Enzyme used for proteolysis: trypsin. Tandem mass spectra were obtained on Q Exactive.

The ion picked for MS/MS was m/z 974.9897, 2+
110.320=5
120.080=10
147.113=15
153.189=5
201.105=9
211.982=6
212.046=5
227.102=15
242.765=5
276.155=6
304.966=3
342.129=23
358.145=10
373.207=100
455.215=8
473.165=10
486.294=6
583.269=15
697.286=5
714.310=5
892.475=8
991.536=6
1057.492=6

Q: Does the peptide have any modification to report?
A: None to report.

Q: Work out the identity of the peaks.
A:
147.113 → y1
276.155 → y2
373.207 → y3
486.294 → y4
892.475 → y8
991.536 → y9
358.145 → b3
473.165 → b4
714.310 → b6
1057.492 → b9
697.286 → b6-NH3
201.105 → a2
227.102 → internal PE
342.129 → internal PED
455.215 → internal PEDL
583.269 → internal PEDLQ
120.080 → imm. F

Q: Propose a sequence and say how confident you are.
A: MPEDLQMLVFSATIPEK (firm, 99%)